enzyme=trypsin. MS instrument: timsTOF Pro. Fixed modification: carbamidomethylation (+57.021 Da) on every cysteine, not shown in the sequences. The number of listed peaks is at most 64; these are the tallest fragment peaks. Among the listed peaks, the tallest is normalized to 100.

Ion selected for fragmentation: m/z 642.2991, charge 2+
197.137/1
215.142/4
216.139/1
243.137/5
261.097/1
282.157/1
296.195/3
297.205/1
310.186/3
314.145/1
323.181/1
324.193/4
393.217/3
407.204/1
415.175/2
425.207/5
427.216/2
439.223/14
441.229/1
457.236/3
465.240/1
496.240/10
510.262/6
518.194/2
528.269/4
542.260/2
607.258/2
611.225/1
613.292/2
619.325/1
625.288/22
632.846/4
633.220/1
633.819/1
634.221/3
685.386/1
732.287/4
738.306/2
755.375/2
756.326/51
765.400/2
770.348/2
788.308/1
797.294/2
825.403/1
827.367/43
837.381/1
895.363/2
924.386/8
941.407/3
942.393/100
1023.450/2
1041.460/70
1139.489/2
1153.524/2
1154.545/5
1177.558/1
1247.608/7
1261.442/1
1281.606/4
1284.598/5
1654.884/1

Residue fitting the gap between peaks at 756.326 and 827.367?
With a residue mass of 71.037, alanine (A) matches the gap of 71.041.

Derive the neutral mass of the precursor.
That works out to 1282.584 Da: (m/z − 1.00728) × 2.

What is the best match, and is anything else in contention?
ELVDAMEAN[Deamidated]YK
Estimated confidence: very likely, 95%
Next best: -

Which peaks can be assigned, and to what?
215.142: a2; 243.137: b2; 324.193: b3-H2O; 425.207: y3; 439.223: b4-H2O; 457.236: b4; 496.240: y4; 510.262: b5-H2O; 528.269: b5; 625.288: y5; 738.306: y6-H2O; 756.326: y6; 770.348: b7-H2O; 827.367: y7; 924.386: y8-H2O; 942.393: y8; 1023.450: y9-H2O; 1041.460: y9; 1154.545: y10

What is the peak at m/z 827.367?
The ion y7 gives the peak at m/z 827.367; it corresponds to the last 7 residues (AMEANYK), charge 1+.